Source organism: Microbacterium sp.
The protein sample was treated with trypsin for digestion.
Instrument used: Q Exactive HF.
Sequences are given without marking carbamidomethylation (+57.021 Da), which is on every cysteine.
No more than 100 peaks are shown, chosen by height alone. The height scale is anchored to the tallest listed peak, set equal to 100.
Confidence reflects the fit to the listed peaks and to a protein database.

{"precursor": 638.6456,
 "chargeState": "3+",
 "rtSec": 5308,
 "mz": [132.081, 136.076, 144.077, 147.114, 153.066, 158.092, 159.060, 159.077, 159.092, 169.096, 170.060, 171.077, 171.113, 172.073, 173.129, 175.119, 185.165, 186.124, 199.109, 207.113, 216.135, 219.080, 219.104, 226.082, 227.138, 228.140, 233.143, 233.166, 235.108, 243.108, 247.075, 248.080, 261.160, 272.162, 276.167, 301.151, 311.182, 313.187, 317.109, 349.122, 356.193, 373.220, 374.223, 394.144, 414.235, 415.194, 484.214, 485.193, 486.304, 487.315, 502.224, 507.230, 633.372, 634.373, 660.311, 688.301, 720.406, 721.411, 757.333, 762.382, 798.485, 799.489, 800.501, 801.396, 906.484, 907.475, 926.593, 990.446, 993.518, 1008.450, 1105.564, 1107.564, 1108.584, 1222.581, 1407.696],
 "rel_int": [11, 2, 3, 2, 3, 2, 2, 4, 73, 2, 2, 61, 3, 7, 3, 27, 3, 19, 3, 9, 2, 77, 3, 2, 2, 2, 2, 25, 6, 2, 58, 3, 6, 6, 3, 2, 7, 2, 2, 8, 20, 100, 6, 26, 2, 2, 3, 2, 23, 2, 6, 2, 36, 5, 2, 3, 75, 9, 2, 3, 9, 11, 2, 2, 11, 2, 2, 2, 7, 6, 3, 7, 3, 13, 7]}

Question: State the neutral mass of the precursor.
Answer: Neutral mass: 1912.915 Da; formula: (m/z − 1.00728) × 3.

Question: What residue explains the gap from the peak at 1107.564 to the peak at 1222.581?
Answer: The distance between the peaks is 115.017, which fits the residue mass of aspartate (D), 115.027.

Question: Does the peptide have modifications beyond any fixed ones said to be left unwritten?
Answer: No modification to report.

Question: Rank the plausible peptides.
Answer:
- DMFIGKDNSWSFIPTR (prob. 0.99)

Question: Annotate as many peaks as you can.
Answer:
158.092	y1-NH3
159.092	imm. W
171.113	internal IG
175.119	y1
186.124	internal GK
199.109	internal PT
207.113	internal SF-CO
219.080	a2
233.166	internal FI-CO
235.108	internal SF
247.075	b2
248.080	b2 13C
261.160	internal FI
276.167	y2
301.151	internal GKD
317.109	internal DNS
356.193	y3-NH3
373.220	y3
374.223	y3 13C
394.144	b3
414.235	internal IGKD
415.194	internal GKDN
486.304	y4
507.230	b4
633.372	y5
634.373	y5 13C
720.406	y6
721.411	y6 13C
906.484	y7
993.518	y8
1008.450	b9
1107.564	y9
1222.581	y10
1407.696	y12

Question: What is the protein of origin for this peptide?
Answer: Cytochrome c oxidase subunit II (coxB, A0ACD4B9L5, Microbacterium maritypicum), residues 214 to 229; number of other genes with the same peptide: 1.

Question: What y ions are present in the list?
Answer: y1, y2, y3, y4, y5, y6, y7, y8, y9, y10 and y12.

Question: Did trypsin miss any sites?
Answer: The chain stayed uncut after K6, which makes 1.